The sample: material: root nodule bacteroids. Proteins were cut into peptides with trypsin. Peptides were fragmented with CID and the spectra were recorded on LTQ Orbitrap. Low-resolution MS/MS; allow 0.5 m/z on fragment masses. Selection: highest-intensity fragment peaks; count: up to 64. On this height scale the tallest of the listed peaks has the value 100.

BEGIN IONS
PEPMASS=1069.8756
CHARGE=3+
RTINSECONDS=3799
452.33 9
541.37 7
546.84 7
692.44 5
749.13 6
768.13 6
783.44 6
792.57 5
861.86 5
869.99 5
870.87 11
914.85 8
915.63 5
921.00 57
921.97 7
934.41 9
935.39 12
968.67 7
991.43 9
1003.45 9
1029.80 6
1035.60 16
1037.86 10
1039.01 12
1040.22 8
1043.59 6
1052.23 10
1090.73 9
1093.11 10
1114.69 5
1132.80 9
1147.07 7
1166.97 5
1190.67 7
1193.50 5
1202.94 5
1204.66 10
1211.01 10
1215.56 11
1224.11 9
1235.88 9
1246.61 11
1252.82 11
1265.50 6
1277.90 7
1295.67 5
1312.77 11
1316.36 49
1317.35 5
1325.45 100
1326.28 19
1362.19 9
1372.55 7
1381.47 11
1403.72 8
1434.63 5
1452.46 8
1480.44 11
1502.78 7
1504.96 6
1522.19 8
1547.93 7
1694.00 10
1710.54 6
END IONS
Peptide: LSNDQPIQIESDKLEIHDQEHTALFTGK isolated at M+1 0.45; LSN[Deamidated]DQPIQIESDKLEIHDQEHTALFTGK 0.10; LSNDQPIQIESDKLEIHDQ[Deamidated]EHTALFTGK 0.05
Peak assignments under the best match: 452.33 y4, 541.37 b5-17, 692.44 y12^2+, 749.13 y13^2+, 869.99 y15^2+, 934.41 y16^2+, 991.43 y17^2+ or b9-18, 1003.45 y9, 1039.01 b18^2+, 1090.73 y19-18^2+, 1114.69 y10-17, 1147.07 y20-18^2+, 1166.97 b20^2+, 1235.88 b21^2+, 1246.61 y11, 1312.77 b23-18^2+ or a12, 1316.36 y23-18^2+, 1325.45 y23^2+